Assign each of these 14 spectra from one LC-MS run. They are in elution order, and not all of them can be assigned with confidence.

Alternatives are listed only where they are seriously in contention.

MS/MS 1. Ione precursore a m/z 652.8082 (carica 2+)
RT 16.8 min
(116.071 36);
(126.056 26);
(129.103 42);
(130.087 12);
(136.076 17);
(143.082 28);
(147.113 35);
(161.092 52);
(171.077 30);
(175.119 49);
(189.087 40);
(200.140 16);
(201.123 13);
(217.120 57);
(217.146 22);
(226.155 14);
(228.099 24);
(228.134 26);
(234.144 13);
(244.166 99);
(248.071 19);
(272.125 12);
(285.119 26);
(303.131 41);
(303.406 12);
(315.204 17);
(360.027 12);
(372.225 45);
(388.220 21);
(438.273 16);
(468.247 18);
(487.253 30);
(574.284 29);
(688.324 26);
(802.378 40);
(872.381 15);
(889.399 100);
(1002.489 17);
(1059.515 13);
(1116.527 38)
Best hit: STNIM[Oxidation]AS[HexNAc]FSK [55%] / anything else [45%]
Annotated peaks:
(116.071 36) (n/a);
(126.056 26) (n/a);
(129.103 42) (y1-H2O);
(130.087 12) (y1-NH3);
(136.076 17) (n/a);
(143.082 28) (n/a);
(147.113 35) (y1);
(161.092 52) (a2);
(171.077 30) (b2-H2O);
(175.119 49) (n/a);
(189.087 40) (b2);
(200.140 16) (n/a);
(201.123 13) (n/a);
(217.120 57) (y2-NH3);
(217.146 22) (n/a);
(226.155 14) (n/a);
(228.099 24) (n/a);
(228.134 26) (n/a);
(234.144 13) (y2);
(244.166 99) (n/a);
(248.071 19) (n/a);
(272.125 12) (n/a);
(285.119 26) (b3-H2O);
(303.131 41) (b3);
(303.406 12) (n/a);
(315.204 17) (n/a);
(360.027 12) (n/a);
(372.225 45) (n/a);
(388.220 21) (n/a);
(438.273 16) (n/a);
(468.247 18) (n/a);
(487.253 30) (n/a);
(574.284 29) (n/a);
(688.324 26) (n/a);
(802.378 40) (n/a);
(872.381 15) (y6-NH3);
(889.399 100) (y6);
(1002.489 17) (y7);
(1059.515 13) (n/a);
(1116.527 38) (y8)

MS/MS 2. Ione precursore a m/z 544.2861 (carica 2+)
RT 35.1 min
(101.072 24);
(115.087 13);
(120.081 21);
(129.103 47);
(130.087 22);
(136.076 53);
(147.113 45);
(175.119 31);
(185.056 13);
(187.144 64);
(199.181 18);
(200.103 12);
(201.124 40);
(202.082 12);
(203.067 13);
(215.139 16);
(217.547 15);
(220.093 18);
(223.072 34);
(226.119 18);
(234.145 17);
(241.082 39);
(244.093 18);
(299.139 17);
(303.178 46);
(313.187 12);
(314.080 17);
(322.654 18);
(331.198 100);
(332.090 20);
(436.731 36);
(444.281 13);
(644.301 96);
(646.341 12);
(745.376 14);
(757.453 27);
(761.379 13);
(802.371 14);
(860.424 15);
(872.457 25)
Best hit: SN[Deamidated]QAELLPSK [90%] / SNQ[Deamidated]AELLPSK [10%]
Annotated peaks (first sequence):
(101.072 24) (immonium Q);
(115.087 13) (n/a);
(120.081 21) (n/a);
(129.103 47) (y1-H2O);
(130.087 22) (y1-NH3);
(136.076 53) (n/a);
(147.113 45) (y1);
(175.119 31) (n/a);
(185.056 13) (b2-H2O);
(187.144 64) (n/a);
(199.181 18) (n/a);
(200.103 12) (n/a);
(201.124 40) (n/a);
(202.082 12) (n/a);
(203.067 13) (b2);
(215.139 16) (n/a);
(217.547 15) (n/a);
(220.093 18) (n/a);
(223.072 34) (n/a);
(226.119 18) (n/a);
(234.145 17) (y2);
(241.082 39) (n/a);
(244.093 18) (n/a);
(299.139 17) (n/a);
(303.178 46) (n/a);
(313.187 12) (y3-H2O);
(314.080 17) (n/a);
(322.654 18) (n/a);
(331.198 100) (y3);
(332.090 20) (n/a);
(436.731 36) (n/a);
(444.281 13) (y4);
(644.301 96) (n/a);
(646.341 12) (n/a);
(745.376 14) (n/a);
(757.453 27) (y7);
(761.379 13) (n/a);
(802.371 14) (n/a);
(860.424 15) (n/a);
(872.457 25) (n/a)

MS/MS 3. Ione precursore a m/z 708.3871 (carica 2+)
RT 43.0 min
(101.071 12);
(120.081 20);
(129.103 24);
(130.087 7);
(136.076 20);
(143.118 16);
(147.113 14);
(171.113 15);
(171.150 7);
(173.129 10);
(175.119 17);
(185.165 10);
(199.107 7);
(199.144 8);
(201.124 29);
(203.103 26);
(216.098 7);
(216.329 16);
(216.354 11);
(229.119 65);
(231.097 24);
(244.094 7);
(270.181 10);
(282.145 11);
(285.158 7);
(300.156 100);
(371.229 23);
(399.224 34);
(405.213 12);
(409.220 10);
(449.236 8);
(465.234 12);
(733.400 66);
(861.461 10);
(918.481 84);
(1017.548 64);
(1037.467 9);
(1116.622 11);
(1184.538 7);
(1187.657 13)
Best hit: DLAVVDVRTGTNR [70%] / anything else [30%]
Annotated peaks:
(101.071 12) (n/a);
(120.081 20) (n/a);
(129.103 24) (n/a);
(130.087 7) (n/a);
(136.076 20) (n/a);
(143.118 16) (internal-AV-CO);
(147.113 14) (n/a);
(171.113 15) (internal-AV);
(171.150 7) (internal-VV-CO);
(173.129 10) (n/a);
(175.119 17) (y1);
(185.165 10) (n/a);
(199.107 7) (n/a);
(199.144 8) (internal-VV);
(201.124 29) (a2);
(203.103 26) (n/a);
(216.098 7) (internal-TN);
(216.329 16) (n/a);
(216.354 11) (n/a);
(229.119 65) (b2);
(231.097 24) (n/a);
(244.094 7) (n/a);
(270.181 10) (internal-AVV);
(282.145 11) (b3-H2O);
(285.158 7) (n/a);
(300.156 100) (b3);
(371.229 23) (a4);
(399.224 34) (b4);
(405.213 12) (n/a);
(409.220 10) (n/a);
(449.236 8) (n/a);
(465.234 12) (n/a);
(733.400 66) (n/a);
(861.461 10) (n/a);
(918.481 84) (y8);
(1017.548 64) (y9);
(1037.467 9) (n/a);
(1116.622 11) (y10);
(1184.538 7) (n/a);
(1187.657 13) (y11)

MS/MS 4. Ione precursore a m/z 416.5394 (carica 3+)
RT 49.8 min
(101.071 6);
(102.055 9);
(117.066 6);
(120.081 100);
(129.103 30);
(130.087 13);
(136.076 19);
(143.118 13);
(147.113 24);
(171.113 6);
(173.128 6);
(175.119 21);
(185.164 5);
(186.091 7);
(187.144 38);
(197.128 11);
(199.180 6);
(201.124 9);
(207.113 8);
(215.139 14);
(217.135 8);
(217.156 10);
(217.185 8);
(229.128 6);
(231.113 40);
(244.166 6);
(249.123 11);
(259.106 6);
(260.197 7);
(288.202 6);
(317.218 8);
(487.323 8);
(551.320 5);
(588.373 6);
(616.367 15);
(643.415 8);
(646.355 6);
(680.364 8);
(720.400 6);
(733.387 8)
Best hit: AN[Deamidated]SFFEEFKK [40%] / TFDTHFAPSPK [15%] / ANSFFEEFKK via the M+1 peak [10%] / anything else [35%]
Annotated peaks (first sequence):
(101.071 6) (n/a);
(102.055 9) (immonium E);
(117.066 6) (n/a);
(120.081 100) (immonium F);
(129.103 30) (y1-H2O);
(130.087 13) (y1-NH3);
(136.076 19) (n/a);
(143.118 13) (n/a);
(147.113 24) (y1);
(171.113 6) (n/a);
(173.128 6) (n/a);
(175.119 21) (n/a);
(185.164 5) (n/a);
(186.091 7) (n/a);
(187.144 38) (n/a);
(197.128 11) (n/a);
(199.180 6) (n/a);
(201.124 9) (n/a);
(207.113 8) (n/a);
(215.139 14) (n/a);
(217.135 8) (n/a);
(217.156 10) (n/a);
(217.185 8) (n/a);
(229.128 6) (n/a);
(231.113 40) (n/a);
(244.166 6) (n/a);
(249.123 11) (n/a);
(259.106 6) (n/a);
(260.197 7) (n/a);
(288.202 6) (n/a);
(317.218 8) (n/a);
(487.323 8) (n/a);
(551.320 5) (y4);
(588.373 6) (n/a);
(616.367 15) (n/a);
(643.415 8) (n/a);
(646.355 6) (n/a);
(680.364 8) (y5);
(720.400 6) (n/a);
(733.387 8) (n/a)

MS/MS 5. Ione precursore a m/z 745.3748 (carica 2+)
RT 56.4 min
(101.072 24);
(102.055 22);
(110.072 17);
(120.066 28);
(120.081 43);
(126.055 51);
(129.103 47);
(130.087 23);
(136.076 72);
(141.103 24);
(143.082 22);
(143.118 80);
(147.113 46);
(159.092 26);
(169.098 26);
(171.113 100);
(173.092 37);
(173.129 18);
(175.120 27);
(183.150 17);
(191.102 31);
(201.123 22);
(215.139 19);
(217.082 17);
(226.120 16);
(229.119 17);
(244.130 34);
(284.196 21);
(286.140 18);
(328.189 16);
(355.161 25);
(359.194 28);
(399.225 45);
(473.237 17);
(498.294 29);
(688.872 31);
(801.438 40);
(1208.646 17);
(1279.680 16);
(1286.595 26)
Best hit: AVLDVAETGTEAAAAT [90%]
Annotated peaks:
(101.072 24) (n/a);
(102.055 22) (y1-H2O);
(110.072 17) (n/a);
(120.066 28) (y1);
(120.081 43) (n/a);
(126.055 51) (n/a);
(129.103 47) (n/a);
(130.087 23) (n/a);
(136.076 72) (n/a);
(141.103 24) (n/a);
(143.082 22) (n/a);
(143.118 80) (a2);
(147.113 46) (n/a);
(159.092 26) (n/a);
(169.098 26) (n/a);
(171.113 100) (b2);
(173.092 37) (y2-H2O);
(173.129 18) (n/a);
(175.120 27) (n/a);
(183.150 17) (n/a);
(191.102 31) (y2);
(201.123 22) (n/a);
(215.139 19) (n/a);
(217.082 17) (n/a);
(226.120 16) (n/a);
(229.119 17) (n/a);
(244.130 34) (y3-H2O);
(284.196 21) (b3);
(286.140 18) (internal-DVA);
(328.189 16) (internal-VLD);
(355.161 25) (n/a);
(359.194 28) (n/a);
(399.225 45) (b4);
(473.237 17) (n/a);
(498.294 29) (b5);
(688.872 31) (n/a);
(801.438 40) (n/a);
(1208.646 17) (n/a);
(1279.680 16) (n/a);
(1286.595 26) (n/a)

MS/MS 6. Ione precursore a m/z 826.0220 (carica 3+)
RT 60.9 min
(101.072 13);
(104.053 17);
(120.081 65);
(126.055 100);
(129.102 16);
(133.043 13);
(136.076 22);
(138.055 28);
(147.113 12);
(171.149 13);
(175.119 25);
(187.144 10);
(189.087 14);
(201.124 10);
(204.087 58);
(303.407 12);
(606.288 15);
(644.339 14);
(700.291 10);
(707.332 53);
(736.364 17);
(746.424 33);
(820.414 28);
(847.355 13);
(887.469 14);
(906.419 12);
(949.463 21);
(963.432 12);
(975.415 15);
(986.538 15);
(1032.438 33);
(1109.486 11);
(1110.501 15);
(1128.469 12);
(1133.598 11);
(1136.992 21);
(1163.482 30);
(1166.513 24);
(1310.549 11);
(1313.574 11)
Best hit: DTTGSHTFQGMFGC[Carbamidomethyl]EITNN[HexNAc]R [45%] / DTTGSHTFQGMFGC[Carbamidomethyl]EITN[HexNAc]NR [45%]
Annotated peaks (first sequence):
(101.072 13) (immonium Q);
(104.053 17) (immonium M);
(120.081 65) (immonium F);
(126.055 100) (n/a);
(129.102 16) (n/a);
(133.043 13) (immonium C(cam));
(136.076 22) (n/a);
(138.055 28) (n/a);
(147.113 12) (n/a);
(171.149 13) (n/a);
(175.119 25) (y1);
(187.144 10) (n/a);
(189.087 14) (a2);
(201.124 10) (n/a);
(204.087 58) (n/a);
(303.407 12) (n/a);
(606.288 15) (y3);
(644.339 14) (n/a);
(700.291 10) (b7);
(707.332 53) (y4);
(736.364 17) (n/a);
(746.424 33) (n/a);
(820.414 28) (y5);
(847.355 13) (b8);
(887.469 14) (n/a);
(906.419 12) (n/a);
(949.463 21) (y6);
(963.432 12) (n/a);
(975.415 15) (b9);
(986.538 15) (n/a);
(1032.438 33) (b10);
(1109.486 11) (y7);
(1110.501 15) (n/a);
(1128.469 12) (n/a);
(1133.598 11) (n/a);
(1136.992 21) (n/a);
(1163.482 30) (b11);
(1166.513 24) (y8);
(1310.549 11) (b12);
(1313.574 11) (y9)

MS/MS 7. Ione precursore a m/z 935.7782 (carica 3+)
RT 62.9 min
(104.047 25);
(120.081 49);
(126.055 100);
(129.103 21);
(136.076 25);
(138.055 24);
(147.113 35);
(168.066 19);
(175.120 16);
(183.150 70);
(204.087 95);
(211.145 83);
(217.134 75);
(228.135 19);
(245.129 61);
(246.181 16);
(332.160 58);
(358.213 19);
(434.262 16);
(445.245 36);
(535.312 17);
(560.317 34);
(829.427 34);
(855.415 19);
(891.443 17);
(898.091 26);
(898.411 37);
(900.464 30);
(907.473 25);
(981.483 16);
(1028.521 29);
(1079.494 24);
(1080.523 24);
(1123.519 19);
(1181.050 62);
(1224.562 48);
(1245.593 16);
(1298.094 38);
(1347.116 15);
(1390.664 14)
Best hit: LPFSPENTREEDFYVN[HexNAc]ETSTVK [40%] / anything else [60%]
Annotated peaks:
(104.047 25) (n/a);
(120.081 49) (immonium F);
(126.055 100) (n/a);
(129.103 21) (y1-H2O);
(136.076 25) (immonium Y);
(138.055 24) (n/a);
(147.113 35) (y1);
(168.066 19) (n/a);
(175.120 16) (n/a);
(183.150 70) (a2);
(204.087 95) (n/a);
(211.145 83) (b2);
(217.134 75) (internal-PF-CO);
(228.135 19) (n/a);
(245.129 61) (internal-PF);
(246.181 16) (y2);
(332.160 58) (internal-PFS);
(358.213 19) (b3);
(434.262 16) (y4);
(445.245 36) (b4);
(535.312 17) (y5);
(560.317 34) (n/a);
(829.427 34) (n/a);
(855.415 19) (n/a);
(891.443 17) (n/a);
(898.091 26) (n/a);
(898.411 37) (n/a);
(900.464 30) (n/a);
(907.473 25) (n/a);
(981.483 16) (y7);
(1028.521 29) (n/a);
(1079.494 24) (n/a);
(1080.523 24) (n/a);
(1123.519 19) (y17-H2O(2+));
(1181.050 62) (y18(2+));
(1224.562 48) (y19(2+));
(1245.593 16) (n/a);
(1298.094 38) (y20(2+));
(1347.116 15) (n/a);
(1390.664 14) (y10)

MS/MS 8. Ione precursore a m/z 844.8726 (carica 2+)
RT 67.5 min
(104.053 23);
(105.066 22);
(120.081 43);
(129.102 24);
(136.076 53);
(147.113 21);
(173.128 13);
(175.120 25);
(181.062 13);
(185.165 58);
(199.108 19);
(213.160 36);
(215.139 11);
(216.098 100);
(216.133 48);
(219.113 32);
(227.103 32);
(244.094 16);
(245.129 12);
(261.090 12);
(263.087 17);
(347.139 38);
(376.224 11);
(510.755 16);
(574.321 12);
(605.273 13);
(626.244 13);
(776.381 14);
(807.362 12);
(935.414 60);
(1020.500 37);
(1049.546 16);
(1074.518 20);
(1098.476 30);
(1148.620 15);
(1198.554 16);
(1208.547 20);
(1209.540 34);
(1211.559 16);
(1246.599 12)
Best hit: SQMMLYPYSYDYK [99%]
Annotated peaks:
(104.053 23) (immonium M);
(105.066 22) (n/a);
(120.081 43) (n/a);
(129.102 24) (y1-H2O);
(136.076 53) (immonium Y);
(147.113 21) (y1);
(173.128 13) (n/a);
(175.120 25) (n/a);
(181.062 13) (n/a);
(185.165 58) (n/a);
(199.108 19) (n/a);
(213.160 36) (n/a);
(215.139 11) (n/a);
(216.098 100) (b2);
(216.133 48) (n/a);
(219.113 32) (n/a);
(227.103 32) (n/a);
(244.094 16) (n/a);
(245.129 12) (n/a);
(261.090 12) (n/a);
(263.087 17) (n/a);
(347.139 38) (b3);
(376.224 11) (n/a);
(510.755 16) (n/a);
(574.321 12) (n/a);
(605.273 13) (n/a);
(626.244 13) (internal-PYSYD);
(776.381 14) (n/a);
(807.362 12) (n/a);
(935.414 60) (y7);
(1020.500 37) (n/a);
(1049.546 16) (n/a);
(1074.518 20) (n/a);
(1098.476 30) (y8);
(1148.620 15) (n/a);
(1198.554 16) (n/a);
(1208.547 20) (n/a);
(1209.540 34) (n/a);
(1211.559 16) (y9);
(1246.599 12) (n/a)

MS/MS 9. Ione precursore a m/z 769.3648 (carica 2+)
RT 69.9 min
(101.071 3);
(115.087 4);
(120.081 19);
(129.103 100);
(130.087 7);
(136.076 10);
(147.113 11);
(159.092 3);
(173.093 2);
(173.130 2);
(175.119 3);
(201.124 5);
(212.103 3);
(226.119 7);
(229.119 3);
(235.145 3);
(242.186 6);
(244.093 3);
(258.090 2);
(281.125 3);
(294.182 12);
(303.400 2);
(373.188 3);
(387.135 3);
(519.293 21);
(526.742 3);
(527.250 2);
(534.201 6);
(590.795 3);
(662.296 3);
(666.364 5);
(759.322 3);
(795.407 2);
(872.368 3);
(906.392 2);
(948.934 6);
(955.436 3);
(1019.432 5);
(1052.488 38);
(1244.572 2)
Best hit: C[Pyro-carbamidomethyl]TLKPC[Carbamidomethyl]EFPQFK [70%] / anything else [30%]
Annotated peaks:
(101.071 3) (immonium Q);
(115.087 4) (n/a);
(120.081 19) (immonium F);
(129.103 100) (y1-H2O);
(130.087 7) (y1-NH3);
(136.076 10) (n/a);
(147.113 11) (y1);
(159.092 3) (n/a);
(173.093 2) (n/a);
(173.130 2) (n/a);
(175.119 3) (n/a);
(201.124 5) (n/a);
(212.103 3) (n/a);
(226.119 7) (internal-PQ);
(229.119 3) (n/a);
(235.145 3) (n/a);
(242.186 6) (internal-LK);
(244.093 3) (n/a);
(258.090 2) (internal-PC[Carbamidomethyl]);
(281.125 3) (n/a);
(294.182 12) (y2);
(303.400 2) (n/a);
(373.188 3) (internal-FPQ);
(387.135 3) (internal-PC[Carbamidomethyl]E);
(519.293 21) (y4);
(526.742 3) (n/a);
(527.250 2) (n/a);
(534.201 6) (internal-PC[Carbamidomethyl]EF);
(590.795 3) (y9(2+));
(662.296 3) (n/a);
(666.364 5) (y5);
(759.322 3) (n/a);
(795.407 2) (y6);
(872.368 3) (b7);
(906.392 2) (n/a);
(948.934 6) (n/a);
(955.436 3) (y7);
(1019.432 5) (b8);
(1052.488 38) (y8);
(1244.572 2) (n/a)

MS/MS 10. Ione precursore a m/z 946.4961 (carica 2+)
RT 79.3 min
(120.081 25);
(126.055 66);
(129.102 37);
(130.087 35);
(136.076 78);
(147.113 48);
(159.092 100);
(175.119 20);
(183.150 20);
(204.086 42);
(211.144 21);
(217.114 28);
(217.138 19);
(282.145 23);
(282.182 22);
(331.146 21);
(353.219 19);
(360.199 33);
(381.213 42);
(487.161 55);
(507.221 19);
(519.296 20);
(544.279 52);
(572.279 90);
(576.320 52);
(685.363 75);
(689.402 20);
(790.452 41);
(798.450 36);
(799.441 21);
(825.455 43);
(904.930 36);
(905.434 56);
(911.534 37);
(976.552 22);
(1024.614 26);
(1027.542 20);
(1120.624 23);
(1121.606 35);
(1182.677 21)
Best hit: VPVC[Carbamidomethyl]GGTTGSSVTLGC[Carbamidomethyl]LVK [90%]
Annotated peaks:
(120.081 25) (n/a);
(126.055 66) (n/a);
(129.102 37) (y1-H2O);
(130.087 35) (y1-NH3);
(136.076 78) (n/a);
(147.113 48) (y1);
(159.092 100) (n/a);
(175.119 20) (n/a);
(183.150 20) (n/a);
(204.086 42) (n/a);
(211.144 21) (n/a);
(217.114 28) (n/a);
(217.138 19) (n/a);
(282.145 23) (n/a);
(282.182 22) (n/a);
(331.146 21) (n/a);
(353.219 19) (n/a);
(360.199 33) (n/a);
(381.213 42) (n/a);
(487.161 55) (n/a);
(507.221 19) (n/a);
(519.296 20) (y4);
(544.279 52) (n/a);
(572.279 90) (n/a);
(576.320 52) (y5);
(685.363 75) (n/a);
(689.402 20) (y6);
(790.452 41) (y7);
(798.450 36) (n/a);
(799.441 21) (n/a);
(825.455 43) (n/a);
(904.930 36) (n/a);
(905.434 56) (n/a);
(911.534 37) (n/a);
(976.552 22) (y9);
(1024.614 26) (n/a);
(1027.542 20) (n/a);
(1120.624 23) (n/a);
(1121.606 35) (n/a);
(1182.677 21) (n/a)

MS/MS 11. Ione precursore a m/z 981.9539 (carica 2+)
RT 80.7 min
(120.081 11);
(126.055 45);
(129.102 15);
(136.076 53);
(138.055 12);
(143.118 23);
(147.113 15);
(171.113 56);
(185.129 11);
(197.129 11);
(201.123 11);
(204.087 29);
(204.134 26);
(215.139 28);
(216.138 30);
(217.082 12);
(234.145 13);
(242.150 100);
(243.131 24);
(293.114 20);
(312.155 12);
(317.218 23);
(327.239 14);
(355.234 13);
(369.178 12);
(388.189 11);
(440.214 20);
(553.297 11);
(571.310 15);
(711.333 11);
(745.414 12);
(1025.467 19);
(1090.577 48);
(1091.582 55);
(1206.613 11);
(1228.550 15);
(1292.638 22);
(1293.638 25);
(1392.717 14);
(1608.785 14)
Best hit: ELYES[HexNAc]IWQNFTDSK [30%] / anything else [70%]
Annotated peaks:
(120.081 11) (immonium F);
(126.055 45) (n/a);
(129.102 15) (y1-H2O);
(136.076 53) (immonium Y);
(138.055 12) (n/a);
(143.118 23) (n/a);
(147.113 15) (y1);
(171.113 56) (n/a);
(185.129 11) (n/a);
(197.129 11) (n/a);
(201.123 11) (n/a);
(204.087 29) (n/a);
(204.134 26) (n/a);
(215.139 28) (a2);
(216.138 30) (y2-H2O);
(217.082 12) (n/a);
(234.145 13) (y2);
(242.150 100) (n/a);
(243.131 24) (b2);
(293.114 20) (n/a);
(312.155 12) (n/a);
(317.218 23) (n/a);
(327.239 14) (n/a);
(355.234 13) (n/a);
(369.178 12) (n/a);
(388.189 11) (b3-H2O);
(440.214 20) (n/a);
(553.297 11) (n/a);
(571.310 15) (n/a);
(711.333 11) (y6);
(745.414 12) (n/a);
(1025.467 19) (y8);
(1090.577 48) (n/a);
(1091.582 55) (n/a);
(1206.613 11) (n/a);
(1228.550 15) (n/a);
(1292.638 22) (n/a);
(1293.638 25) (n/a);
(1392.717 14) (n/a);
(1608.785 14) (n/a)

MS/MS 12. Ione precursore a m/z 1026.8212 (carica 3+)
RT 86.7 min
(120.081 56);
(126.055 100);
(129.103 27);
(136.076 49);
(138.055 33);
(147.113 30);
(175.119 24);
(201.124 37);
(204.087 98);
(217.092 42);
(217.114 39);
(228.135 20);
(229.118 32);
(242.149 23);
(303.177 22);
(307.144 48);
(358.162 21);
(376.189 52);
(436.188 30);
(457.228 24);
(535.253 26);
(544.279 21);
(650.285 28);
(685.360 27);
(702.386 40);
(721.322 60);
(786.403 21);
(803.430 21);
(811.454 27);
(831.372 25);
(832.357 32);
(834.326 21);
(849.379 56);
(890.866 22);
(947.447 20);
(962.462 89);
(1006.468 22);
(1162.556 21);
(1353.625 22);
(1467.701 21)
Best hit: no peptide assigned

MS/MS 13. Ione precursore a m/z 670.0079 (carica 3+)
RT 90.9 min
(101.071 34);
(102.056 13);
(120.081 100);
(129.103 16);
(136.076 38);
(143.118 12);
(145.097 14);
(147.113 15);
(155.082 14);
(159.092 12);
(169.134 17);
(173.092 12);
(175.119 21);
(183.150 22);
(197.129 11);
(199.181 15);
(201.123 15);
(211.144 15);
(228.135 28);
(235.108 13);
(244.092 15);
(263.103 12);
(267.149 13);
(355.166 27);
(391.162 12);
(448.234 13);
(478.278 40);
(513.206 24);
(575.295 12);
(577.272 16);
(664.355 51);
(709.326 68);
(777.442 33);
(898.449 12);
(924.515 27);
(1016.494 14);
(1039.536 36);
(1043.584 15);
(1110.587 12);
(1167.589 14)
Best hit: VDLEISPDFLAVPVGGHEN [60%] / anything else [40%]
Annotated peaks:
(101.071 34) (n/a);
(102.056 13) (immonium E);
(120.081 100) (immonium F);
(129.103 16) (n/a);
(136.076 38) (n/a);
(143.118 12) (n/a);
(145.097 14) (n/a);
(147.113 15) (n/a);
(155.082 14) (n/a);
(159.092 12) (n/a);
(169.134 17) (n/a);
(173.092 12) (n/a);
(175.119 21) (n/a);
(183.150 22) (n/a);
(197.129 11) (n/a);
(199.181 15) (n/a);
(201.123 15) (n/a);
(211.144 15) (n/a);
(228.135 28) (n/a);
(235.108 13) (n/a);
(244.092 15) (y2-H2O);
(263.103 12) (n/a);
(267.149 13) (n/a);
(355.166 27) (y7(2+));
(391.162 12) (n/a);
(448.234 13) (internal-PVGGH);
(478.278 40) (n/a);
(513.206 24) (y5);
(575.295 12) (n/a);
(577.272 16) (internal-PVGGHE);
(664.355 51) (n/a);
(709.326 68) (y7);
(777.442 33) (n/a);
(898.449 12) (n/a);
(924.515 27) (n/a);
(1016.494 14) (b9);
(1039.536 36) (n/a);
(1043.584 15) (n/a);
(1110.587 12) (n/a);
(1167.589 14) (n/a)

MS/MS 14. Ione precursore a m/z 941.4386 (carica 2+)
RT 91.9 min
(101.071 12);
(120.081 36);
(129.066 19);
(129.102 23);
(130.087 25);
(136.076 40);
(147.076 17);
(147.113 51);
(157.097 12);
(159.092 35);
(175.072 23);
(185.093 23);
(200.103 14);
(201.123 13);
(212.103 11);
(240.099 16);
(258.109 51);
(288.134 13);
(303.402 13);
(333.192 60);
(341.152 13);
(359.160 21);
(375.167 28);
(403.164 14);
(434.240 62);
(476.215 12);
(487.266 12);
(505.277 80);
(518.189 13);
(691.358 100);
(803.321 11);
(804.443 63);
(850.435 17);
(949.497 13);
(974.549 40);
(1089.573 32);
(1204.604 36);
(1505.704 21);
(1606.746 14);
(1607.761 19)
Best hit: SSTTN[Ammonia-loss]GFDDGIIWATWK [70%] / anything else [30%]
Annotated peaks:
(101.071 12) (n/a);
(120.081 36) (immonium F);
(129.066 19) (n/a);
(129.102 23) (y1-H2O);
(130.087 25) (y1-NH3);
(136.076 40) (n/a);
(147.076 17) (a2);
(147.113 51) (y1);
(157.097 12) (n/a);
(159.092 35) (immonium W);
(175.072 23) (b2);
(185.093 23) (n/a);
(200.103 14) (n/a);
(201.123 13) (n/a);
(212.103 11) (n/a);
(240.099 16) (n/a);
(258.109 51) (b3-H2O);
(288.134 13) (internal-TW);
(303.402 13) (n/a);
(333.192 60) (y2);
(341.152 13) (n/a);
(359.160 21) (b4-H2O);
(375.167 28) (n/a);
(403.164 14) (internal-TN[Ammonia-loss]GF);
(434.240 62) (y3);
(476.215 12) (n/a);
(487.266 12) (y4-H2O);
(505.277 80) (y4);
(518.189 13) (n/a);
(691.358 100) (y5);
(803.321 11) (n/a);
(804.443 63) (y6);
(850.435 17) (n/a);
(949.497 13) (n/a);
(974.549 40) (y8);
(1089.573 32) (y9);
(1204.604 36) (y10);
(1505.704 21) (y13);
(1606.746 14) (y14);
(1607.761 19) (y14 M+1)

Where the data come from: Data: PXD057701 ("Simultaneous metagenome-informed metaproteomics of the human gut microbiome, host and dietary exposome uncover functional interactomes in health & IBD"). The study covers Homo sapiens and Mus musculus. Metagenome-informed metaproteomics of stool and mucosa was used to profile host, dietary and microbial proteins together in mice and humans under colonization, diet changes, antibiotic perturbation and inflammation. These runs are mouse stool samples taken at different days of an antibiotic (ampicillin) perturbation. Stool lysed in 5% SDS, S-trap tryptic digestion, Oasis HLB cleanup; nanoUPLC HSS T3 C18, 155 min gradient; Q Exactive HF-X data-dependent Top10 label-free acquisition. The proteins were cleaved with trypsin. Peptides were fragmented with HCD.